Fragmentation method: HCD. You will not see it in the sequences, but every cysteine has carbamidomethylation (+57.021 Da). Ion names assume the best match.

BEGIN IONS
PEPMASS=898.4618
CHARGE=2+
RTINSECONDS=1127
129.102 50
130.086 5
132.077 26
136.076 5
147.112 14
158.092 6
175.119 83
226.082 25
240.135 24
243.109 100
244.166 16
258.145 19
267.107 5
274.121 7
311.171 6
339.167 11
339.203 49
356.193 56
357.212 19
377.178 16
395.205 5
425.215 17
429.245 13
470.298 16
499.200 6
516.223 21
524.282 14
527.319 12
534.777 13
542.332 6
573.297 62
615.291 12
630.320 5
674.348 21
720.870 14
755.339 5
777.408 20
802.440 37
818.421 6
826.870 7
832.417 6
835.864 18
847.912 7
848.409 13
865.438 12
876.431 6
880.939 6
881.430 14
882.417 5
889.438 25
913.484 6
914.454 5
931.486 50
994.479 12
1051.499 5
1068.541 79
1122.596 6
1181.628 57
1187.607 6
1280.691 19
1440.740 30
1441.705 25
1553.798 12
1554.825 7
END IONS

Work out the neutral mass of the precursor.
1794.909 Da [(m/z − 1.00728) × 2].

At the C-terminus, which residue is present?
Arginine, symbol R.

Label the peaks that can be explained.
158.092 y1-NH3; 175.119 y1; 226.082 b2-NH3; 240.135 int EK-H2O; 243.109 b2; 258.145 int EK; 267.107 int HE; 274.121 int LC; 339.167 b3-NH3; 356.193 b3; 377.178 y3; 395.205 int HEK; 499.200 b4-NH3; 516.223 b4; 534.777 y9++; 573.297 y5; 615.291 b5; 674.348 y6; 720.870 y12++; 777.408 y13++; 802.440 y7; 848.409 b7-NH3; 865.438 b7; 913.484 y8-H2O; 914.454 y8-NH3; 931.486 y8; 994.479 b8; 1068.541 y9; 1181.628 y10; 1280.691 y11; 1440.740 y12; 1553.798 y13

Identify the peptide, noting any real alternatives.
NQLCVLHEKTPVSDR
Assignment confidence: confident

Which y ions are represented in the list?
y1, y3, y5, y6, y7, y8, y9, y10, y11, y12 and y13.

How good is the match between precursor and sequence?
Taking 898.4596 as the calculated m/z, the error equals +2.4 ppm.

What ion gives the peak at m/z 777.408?
m/z 777.408 is due to y13++, that is, the last 13 residues (LCVLHEKTPVSDR), charge 2+.

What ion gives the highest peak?
Peak at m/z 243.109, assigned b2: the first 2 residues (NQ), charge 1+.